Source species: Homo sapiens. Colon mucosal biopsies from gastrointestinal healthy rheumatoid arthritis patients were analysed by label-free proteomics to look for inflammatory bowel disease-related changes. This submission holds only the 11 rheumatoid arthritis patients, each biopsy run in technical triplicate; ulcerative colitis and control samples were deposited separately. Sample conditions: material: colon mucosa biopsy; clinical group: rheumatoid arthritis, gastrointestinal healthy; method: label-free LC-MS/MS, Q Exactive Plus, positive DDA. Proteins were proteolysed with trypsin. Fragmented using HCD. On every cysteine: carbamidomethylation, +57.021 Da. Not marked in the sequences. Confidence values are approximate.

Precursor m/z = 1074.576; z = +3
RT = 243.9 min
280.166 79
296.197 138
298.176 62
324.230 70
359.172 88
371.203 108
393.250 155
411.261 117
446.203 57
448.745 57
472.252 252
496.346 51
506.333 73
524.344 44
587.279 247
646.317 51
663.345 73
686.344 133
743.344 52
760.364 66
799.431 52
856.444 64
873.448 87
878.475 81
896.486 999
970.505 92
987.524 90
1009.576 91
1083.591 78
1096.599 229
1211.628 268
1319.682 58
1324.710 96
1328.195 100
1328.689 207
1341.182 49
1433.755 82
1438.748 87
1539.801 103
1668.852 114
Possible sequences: {"ISLPLPNFSSLN[Deamidated]LRETNLDSLPLVDTHSK": "weak", "ISLPLPN[Deamidated]FSSLNLRETNLDSLPLVDTHSK": "very weak", "ISLPLPNFSSLNLR[Deamidated]ETNLDSLPLVDTHSK": "very weak", "ISLPLPNFSSLNLRETN[Deamidated]LDSLPLVDTHSK": "very weak"}
These differ only in where the modification sits.
Protein match: Vimentin (VIM, P08670)
Position in protein: 411-439
Assignments for the leading candidate: 371.203: y3+, 472.252: y4+, 587.279: y5+, 686.344: y6+, 799.431: y7+, 896.486: y8+, 448.745: y8++, 1009.576: y9+, 1096.599: y10+, 1211.628: y11+, 1324.710: y12+, 1438.748: y13+, 1539.801: y14+, 1668.852: y15+, 411.261: b4+, 524.344: b5+, 878.475: y8-H2O+, 1341.182: y24-NH3++, 296.197: b3-H2O+, 393.250: b4-H2O+, 506.333: b5-H2O+, 496.346: a5+, 280.166: internal-SLP-H2O, 298.176: internal-SLP, 324.230: internal-LPL, 359.172: internal-PNF, 446.203: internal-PNFS, 646.317: internal-PNFSSL, 663.345: internal-PLVDTH